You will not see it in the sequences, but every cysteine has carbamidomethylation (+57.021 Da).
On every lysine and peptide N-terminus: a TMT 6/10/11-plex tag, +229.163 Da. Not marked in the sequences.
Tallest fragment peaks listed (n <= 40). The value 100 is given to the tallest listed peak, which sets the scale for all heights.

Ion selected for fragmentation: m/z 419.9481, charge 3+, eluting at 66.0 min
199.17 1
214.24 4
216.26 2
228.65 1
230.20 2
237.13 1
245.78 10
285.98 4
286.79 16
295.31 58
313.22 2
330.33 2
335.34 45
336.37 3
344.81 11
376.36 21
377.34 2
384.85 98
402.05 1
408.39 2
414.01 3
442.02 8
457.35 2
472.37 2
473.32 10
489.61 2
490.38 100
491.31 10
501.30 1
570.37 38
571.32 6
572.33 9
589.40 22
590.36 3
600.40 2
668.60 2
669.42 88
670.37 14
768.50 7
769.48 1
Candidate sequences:
* LVQVVNK (prob. 99%)
Calculated monoisotopic mass: 1256.8222 Da
Error: +0.2 ppm
Explained intensity: 91%
Cleavages seen: 4 of 6
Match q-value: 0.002
Species: Homo sapiens
Observed mass: 1256.822 Da
Stretches of unproven order: L1-Q3
Ion assignments:
376.36: y1 +K
490.38: y2 +N
245.78: y2++
589.40: y3 +V
295.31: y3++
344.81: y4++ +V
570.37: b3 +LVQ
669.42: b4 +V
335.34: b4++
768.50: b5 +V
384.85: b5++
442.02: b6++ +N
473.32: y2-NH3
572.33: y3-NH3
414.01: precursor-H2O+++
377.34: y1 isotope
491.31: y2 isotope
590.36: y3 isotope
670.37: b4 isotope
769.48: b5 isotope

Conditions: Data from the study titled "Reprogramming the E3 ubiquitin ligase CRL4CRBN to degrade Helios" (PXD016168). Material from Homo sapiens was analysed. Sample conditions: run type: fraction series; strain: Jurkat; material: cells; health: T-cell acute lymphoblastic leukemia cell line; time: 4 hours; tmt channels: vehicle (DMSO) x3, ALV1 1 µM, ALV2 1 µM; fraction: 3. Proteins were digested with trypsin. The mass spectrometer used was Orbitrap Fusion Lumos, with CID as the fragmentation method. Fragment tolerance: 0.5 m/z.